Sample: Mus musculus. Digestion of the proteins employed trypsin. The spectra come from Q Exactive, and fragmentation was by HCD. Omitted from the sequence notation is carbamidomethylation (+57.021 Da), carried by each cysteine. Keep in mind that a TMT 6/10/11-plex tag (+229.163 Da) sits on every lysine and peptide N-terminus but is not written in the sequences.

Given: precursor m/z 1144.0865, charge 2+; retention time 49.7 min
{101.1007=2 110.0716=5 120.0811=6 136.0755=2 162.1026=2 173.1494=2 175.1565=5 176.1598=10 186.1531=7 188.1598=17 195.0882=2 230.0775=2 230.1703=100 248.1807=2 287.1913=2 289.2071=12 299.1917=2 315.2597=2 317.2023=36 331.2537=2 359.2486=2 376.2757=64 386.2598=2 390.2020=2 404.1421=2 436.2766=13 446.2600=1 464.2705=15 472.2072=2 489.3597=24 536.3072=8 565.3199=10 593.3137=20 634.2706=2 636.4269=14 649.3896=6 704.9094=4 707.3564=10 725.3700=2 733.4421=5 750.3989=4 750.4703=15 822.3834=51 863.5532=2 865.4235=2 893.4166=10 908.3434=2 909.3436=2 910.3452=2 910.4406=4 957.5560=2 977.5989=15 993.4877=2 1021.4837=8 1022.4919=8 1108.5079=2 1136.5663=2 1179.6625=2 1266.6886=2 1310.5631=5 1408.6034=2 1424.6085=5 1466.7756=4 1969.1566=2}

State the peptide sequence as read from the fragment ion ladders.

The precursor ion (m/z 1144.0865, charge 2+) has a neutral mass of 2286.158 Da.

Series: y; read from: C-terminus; start: water plus a proton (19.018):
y1 376.2757: +357.2579 = K(+229.16)
y2 489.3597: +113.0840 = L/I
y3 636.4269: +147.0672 = F
y4 750.4703: +114.0434 = N
y5 863.5532: +113.0829 = L/I
y6 977.5989: +114.0457 = N
y8 1179.6625: +202.0636 = possibly A + M, or D + S (order not shown)
y9 1266.6886: +87.0261 = S
Intact peptide (MH+) less the final y ion: 1020.48 = an unassigned stretch

b series from the N-terminal end, starting value H+ (1.007):
b1 317.2023: +316.1950 = S with the terminal +229.16
b2 464.2705: +147.0682 = F
b3 593.3137: +129.0432 = E
b4 707.3564: +114.0427 = N
b5 822.3834: +115.0270 = D
b6 893.4166: +71.0332 = A
b7 1021.4837: +128.0671 = Q
b8 1108.5079: +87.0242 = S
b10 1310.5631: +202.0552 = possibly D + S (order not shown)
b11 1424.6085: +114.0454 = N

So far the sequence reads SFENDAQS[202.0552]NLNFLK, with masses in place of the unread parts. L is written for L/I.

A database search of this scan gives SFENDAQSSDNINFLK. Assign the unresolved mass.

SD weighs 202.059, for the gap of 202.0552.
The whole peptide comes to 2286.153 Da, against 2286.158 measured.

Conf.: confident, 99%
Ions assigned:
ion	m/z
y1	376.2757
y2	489.3597
y3	636.4269
y4	750.4703
y5	863.5532
y6	977.5989
y8	1179.6625
y9	1266.6886
b1	317.2023
b2	464.2705
b3	593.3137
b4	707.3564
b5	822.3834
b6	893.4166
b7	1021.4837
b8	1108.5079
b10	1310.5631
b11	1424.6085
y1-NH3	359.2486
y4-NH3	733.4421
b2-H2O	446.2600
a1	289.2071
a2	436.2766
a3	565.3199
a6	865.4235
a7	993.4877
int. ND	230.0775
int. SSDN	404.1421
F immonium	120.0811
tag ion	230.1703
b7 iso1	1022.4919